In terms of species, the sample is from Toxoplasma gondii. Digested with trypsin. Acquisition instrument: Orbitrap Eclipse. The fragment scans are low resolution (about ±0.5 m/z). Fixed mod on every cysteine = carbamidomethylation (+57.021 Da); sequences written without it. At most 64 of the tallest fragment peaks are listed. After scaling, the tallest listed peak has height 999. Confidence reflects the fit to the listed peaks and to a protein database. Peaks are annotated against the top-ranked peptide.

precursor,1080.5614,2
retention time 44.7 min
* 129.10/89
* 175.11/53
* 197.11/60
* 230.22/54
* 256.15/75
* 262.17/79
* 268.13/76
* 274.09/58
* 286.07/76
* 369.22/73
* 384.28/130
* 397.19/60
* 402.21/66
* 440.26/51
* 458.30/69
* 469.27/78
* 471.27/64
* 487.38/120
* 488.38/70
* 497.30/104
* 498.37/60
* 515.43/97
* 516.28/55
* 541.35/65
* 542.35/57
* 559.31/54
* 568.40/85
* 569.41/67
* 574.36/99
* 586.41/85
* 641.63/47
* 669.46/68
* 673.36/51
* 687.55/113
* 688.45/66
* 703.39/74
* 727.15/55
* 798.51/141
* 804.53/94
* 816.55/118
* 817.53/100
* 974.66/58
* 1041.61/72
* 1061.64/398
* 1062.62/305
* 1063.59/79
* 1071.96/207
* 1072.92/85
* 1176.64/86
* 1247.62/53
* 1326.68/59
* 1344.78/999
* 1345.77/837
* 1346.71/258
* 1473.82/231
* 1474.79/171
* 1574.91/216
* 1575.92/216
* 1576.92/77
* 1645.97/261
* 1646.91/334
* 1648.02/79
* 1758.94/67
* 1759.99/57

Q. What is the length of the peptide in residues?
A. 21 residues in total.

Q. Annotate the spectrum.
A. 175.11 = y1, 262.17 = y2, 574.36 = y5, 703.39 = y6, 804.53 = y7, 974.66 = y9, 1061.64 = y10, 1176.64 = y11, 1247.62 = y12, 1344.78 = y13, 1473.82 = y14, 1574.91 = y15, 1645.97 = y16, 1758.94 = y17, 230.22 = b2, 402.21 = b4, 515.43 = b5, 586.41 = b6, 687.55 = b7, 816.55 = b8, 1326.68 = y13-H2O, 384.28 = b4-H2O, 497.30 = b5-H2O, 568.40 = b6-H2O, 669.46 = b7-H2O, 798.51 = b8-H2O, 487.38 = a5, 1071.96 = parent-H2O++, 688.45 = b7 iso1, 1062.62 = y10 iso1, 1345.77 = y13 iso1, 1474.79 = y14 iso1, 1575.92 = y15 iso1, 1646.91 = y16 iso1, 1759.99 = y17 iso1

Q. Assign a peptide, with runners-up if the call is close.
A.
1) KTATIATEPADSGITEQAISR 99%

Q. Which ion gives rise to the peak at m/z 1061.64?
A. For m/z 1061.64, the assignment is y10: the last 10 residues (SGITEQAISR), charge 1+.

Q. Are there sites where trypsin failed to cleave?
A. The sequence shows 1: after K1.